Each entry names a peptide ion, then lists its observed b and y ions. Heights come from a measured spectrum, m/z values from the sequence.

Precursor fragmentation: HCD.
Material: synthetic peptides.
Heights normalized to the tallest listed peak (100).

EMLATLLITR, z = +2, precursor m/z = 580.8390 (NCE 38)
175.119 23 y1
261.090 53 b2
276.167 18 y2
308.213 1 y5²⁺
374.174 8 b3
389.251 31 y3
445.212 1 b4
502.335 58 y4
546.259 1 b5
615.419 47 y5
659.343 1 b6
716.466 91 y6
787.504 100 y7
900.588 60 y8
1031.628 2 y9

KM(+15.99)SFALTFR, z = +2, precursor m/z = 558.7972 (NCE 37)
175.119 19 y1
276.138 5 b2
304.182 1 y5²⁺
322.187 6 y2
363.170 1 b3
377.716 1 y6²⁺
423.235 12 y3
536.319 17 y4
581.275 1 b5
607.356 31 y5
694.359 1 b6
754.425 26 y6
795.407 1 b7
841.457 100 y7
988.492 11 y8

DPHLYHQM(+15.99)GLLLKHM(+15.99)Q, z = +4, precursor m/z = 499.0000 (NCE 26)
147.076 26 y1
213.087 12 b2
280.136 4 y4²⁺
294.112 25 y2
336.679 9 y5²⁺
350.146 12 b3
382.180 12 b6²⁺
393.221 6 y6²⁺
410.883 9 y10³⁺
431.171 12 y3
456.569 8 y11³⁺
463.230 10 b4
478.273 10 y8²⁺
510.923 23 y12³⁺
548.237 16 b9²⁺
548.618 48 y13³⁺
551.791 15 y9²⁺
559.266 26 y4
567.296 12 b14³⁺
594.304 100 y14³⁺
604.779 26 b10²⁺
615.820 17 y10²⁺
616.308 25 b15³⁺
626.293 4 b5
626.655 5 y15³⁺
661.322 14 b11²⁺
672.350 14 y5
763.352 6 b6
765.881 4 y12²⁺
785.434 7 y6

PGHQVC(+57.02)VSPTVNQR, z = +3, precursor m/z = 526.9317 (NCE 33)
155.081 3 b2
175.119 5 y1
210.603 1 b4²⁺
260.137 3 b5²⁺
292.140 4 b3
303.178 1 y2
309.172 2 y5²⁺
340.153 19 b6²⁺
357.698 15 y6²⁺
389.687 3 b7²⁺
401.214 3 y7²⁺
417.220 6 y3
420.199 10 b4
433.203 100 b8²⁺
516.289 13 y4
519.267 13 b5
617.337 16 y5
679.298 13 b6
714.389 52 y6
778.366 4 b7
801.421 15 y7
865.398 46 b8
900.490 3 y8

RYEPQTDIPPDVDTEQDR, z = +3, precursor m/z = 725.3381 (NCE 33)
175.119 14 y1
449.214 16 b3
537.739 16 y9²⁺
586.265 100 y10²⁺
648.295 12 y5
674.326 11 b5
763.322 8 y6
862.390 7 y7
890.400 98 b7
977.417 12 y8
1003.484 37 b8
1074.470 31 y9
1171.523 25 y10

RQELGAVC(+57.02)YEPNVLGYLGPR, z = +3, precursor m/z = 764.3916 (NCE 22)
175.119 3 y1
272.172 4 y2
285.167 1 b2
328.180 1 b6²⁺
329.193 18 y3
377.714 7 b7²⁺
414.210 2 b3
442.277 9 y4
457.729 14 b8²⁺
527.294 4 b4
539.261 11 b9²⁺
543.309 100 y10²⁺
584.315 2 b5
603.782 22 b10²⁺
605.341 6 y5
607.830 8 y11²⁺
652.309 2 b11²⁺
655.352 16 b6
662.362 38 y6
689.362 3 y12²⁺
709.330 9 b12²⁺
754.421 42 b7
758.864 30 b13²⁺
769.377 8 y13²⁺
775.446 35 y7
815.406 8 b14²⁺
818.911 2 y14²⁺
843.917 4 b15²⁺
874.515 6 y8
914.451 22 b8
925.449 4 b16²⁺
988.557 6 y9
1077.515 10 b9
1085.610 71 y10
1206.557 42 b10
1214.653 7 y11
1377.716 5 y12

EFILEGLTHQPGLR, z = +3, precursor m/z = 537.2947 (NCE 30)
175.119 16 y1
277.118 30 b2
354.201 14 y6²⁺
404.725 16 y7²⁺
442.277 46 y4
461.267 10 y8²⁺
489.778 80 y9²⁺
554.299 89 y10²⁺
570.336 25 y5
610.841 100 y11²⁺
667.383 40 y12²⁺
707.395 21 y6
808.442 10 y7
978.548 9 y9

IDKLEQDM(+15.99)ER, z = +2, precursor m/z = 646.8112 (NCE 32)
175.119 15 y1
229.118 12 b2
304.162 4 y2
357.213 28 b3
451.197 22 y3
468.708 1 y7²⁺
470.297 46 b4
532.756 89 y8²⁺
566.224 18 y4
590.269 63 y9²⁺
599.340 13 b5
694.282 44 y5
727.398 2 b6
823.325 100 y6
842.425 5 b7
936.409 76 y7
1064.504 11 y8
1118.503 1 b9
1179.531 7 y9

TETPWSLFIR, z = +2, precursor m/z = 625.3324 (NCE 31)
175.119 5 y1
231.098 59 b2
288.203 3 y2
332.145 13 b3
411.237 2 y6²⁺
435.271 8 y3
459.763 53 y7²⁺
510.287 18 y8²⁺
548.355 8 y4
635.388 38 y5
821.467 29 y6
918.520 100 y7
1019.567 30 y8
1148.610 1 y9

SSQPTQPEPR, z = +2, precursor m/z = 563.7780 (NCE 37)
175.071 5 b2
175.119 3 y1
272.172 41 y2
303.130 2 b3
313.666 1 y5²⁺
364.190 1 y6²⁺
400.183 1 b4
401.214 1 y3
412.717 7 y7²⁺
498.267 42 y4
501.230 1 b5
626.326 7 y5
629.289 1 b6
727.373 13 y6
824.426 100 y7
952.485 2 y8